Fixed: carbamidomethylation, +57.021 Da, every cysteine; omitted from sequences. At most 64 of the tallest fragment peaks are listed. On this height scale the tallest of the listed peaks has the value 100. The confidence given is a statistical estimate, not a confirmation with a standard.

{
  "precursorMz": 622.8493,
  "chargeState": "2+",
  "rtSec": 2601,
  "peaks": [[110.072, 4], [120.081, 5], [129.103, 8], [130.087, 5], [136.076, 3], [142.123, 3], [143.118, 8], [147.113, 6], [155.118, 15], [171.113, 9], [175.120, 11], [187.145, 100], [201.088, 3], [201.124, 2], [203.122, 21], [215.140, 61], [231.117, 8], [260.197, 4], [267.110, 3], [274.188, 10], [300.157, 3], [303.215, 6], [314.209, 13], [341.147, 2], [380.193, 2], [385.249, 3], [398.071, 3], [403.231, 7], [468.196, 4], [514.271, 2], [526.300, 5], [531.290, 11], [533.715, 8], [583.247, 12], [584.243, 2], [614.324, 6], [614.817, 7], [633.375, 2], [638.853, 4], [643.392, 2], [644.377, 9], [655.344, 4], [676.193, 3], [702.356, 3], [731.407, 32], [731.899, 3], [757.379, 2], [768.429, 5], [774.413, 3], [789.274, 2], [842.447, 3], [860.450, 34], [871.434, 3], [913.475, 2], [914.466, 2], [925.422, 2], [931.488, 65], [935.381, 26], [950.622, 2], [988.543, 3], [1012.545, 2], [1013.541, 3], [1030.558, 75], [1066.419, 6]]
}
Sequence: TIVAESLQQ[+0.9840]VR
Assignment confidence: 98%
Modifications: deamidation on Q9
Elemental formula: C53H93N15O19
Taxon: Homo sapiens
Observed mass: 1243.684 Da
Fragment matches:
a2 187.145
y9 1030.558
y8 931.488
b2 215.140
y7 860.450
y6 731.407
b3 314.209
y4 531.290
y1 175.120
y2 274.188
y5 644.377
int VA 171.113
int VA-CO 143.118
y3 403.231
b4 385.249
int VAE 300.157
int AE 201.088
y9-H2O M+1 1013.541
y8-H2O 913.475
y9-H2O 1012.545
y8-NH3 914.466
int SL 201.124

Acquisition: Biological source: Homo sapiens. Peptides were fragmented with HCD.